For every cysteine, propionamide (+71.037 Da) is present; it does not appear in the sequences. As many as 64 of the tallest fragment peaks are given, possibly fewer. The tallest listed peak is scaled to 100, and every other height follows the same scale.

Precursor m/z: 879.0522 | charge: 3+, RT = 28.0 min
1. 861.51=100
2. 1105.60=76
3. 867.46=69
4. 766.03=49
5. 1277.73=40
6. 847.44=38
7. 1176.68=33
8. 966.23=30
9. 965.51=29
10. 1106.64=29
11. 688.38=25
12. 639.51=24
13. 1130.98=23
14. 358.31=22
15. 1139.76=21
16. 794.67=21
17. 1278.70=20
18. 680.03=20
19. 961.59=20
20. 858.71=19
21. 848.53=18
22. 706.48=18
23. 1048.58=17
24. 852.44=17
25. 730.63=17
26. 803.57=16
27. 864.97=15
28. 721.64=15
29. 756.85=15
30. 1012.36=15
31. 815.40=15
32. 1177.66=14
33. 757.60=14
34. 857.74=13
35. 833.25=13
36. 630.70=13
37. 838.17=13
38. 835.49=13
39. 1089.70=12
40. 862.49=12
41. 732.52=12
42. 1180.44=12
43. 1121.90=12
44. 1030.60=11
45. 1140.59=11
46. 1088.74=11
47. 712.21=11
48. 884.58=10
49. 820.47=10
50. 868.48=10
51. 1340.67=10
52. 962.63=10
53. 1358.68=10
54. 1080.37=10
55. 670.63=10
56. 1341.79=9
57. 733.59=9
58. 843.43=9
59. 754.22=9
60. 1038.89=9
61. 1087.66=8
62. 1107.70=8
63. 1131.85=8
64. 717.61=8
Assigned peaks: 358.31 is y3+, 732.52 is y7+, 847.44 is y8+, 961.59 is y9+, 1048.58 is y10+, 1105.60 is y11+, 1176.68 is y12+, 1277.73 is y13+, 639.51 is y13++, 717.61 is y15++, 867.46 is y18++, 965.51 is y20++, 1180.44 is y24++, 706.48 is b6+, 1030.60 is b9+, 1358.68 is b13+, 730.63 is b14++, 766.03 is b15++, 838.17 is b17++, 1038.89 is b21++, 1139.76 is b23++, 688.38 is b6-H2O+, 1340.67 is b13-H2O+, 721.64 is b14-H2O++, 680.03 is b13++ or y14-H2O++, 794.67 is b16++ or y17-H2O++, 803.57 is y17++ or b7+, 1087.66 is b10+ or y11-H2O+, 848.53 is y8+ M+1, 962.63 is y9+ M+1, 1106.64 is y11+ M+1, 1177.66 is y12+ M+1, 1278.70 is y13+ M+1, 1341.79 is b13-H2O+ M+1
Possible identities:
#1 EM(+15.99)KEGDPVQGDGVTAGSNN(+0.98)GDTTPNK - strong, 90%
Calculated monoisotopic mass: 2634.1351 Da
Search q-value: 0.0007
Protein: ABC-type transport system, permease (CD630_15290, Q18C49)
Location: 374-399
Organism: Clostridioides difficile
Neutral mass: 2634.135 Da

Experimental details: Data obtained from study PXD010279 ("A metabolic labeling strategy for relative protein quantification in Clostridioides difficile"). This sample is of Clostridioides difficile 630 origin. Sample details: strain: 630Δerm; material: cells; extract: cytosolic protein fraction; medium: brain heart infusion (BHI) complex medium; time: late exponential phase; internal standard: 15N-labelled cells grown on 15N-CDCM. Enzymatic digestion was performed using trypsin. Tandem mass spectra were obtained on LTQ Orbitrap Velos by means of CID fragmentation. The fragment scans are low resolution (about ±0.5 m/z).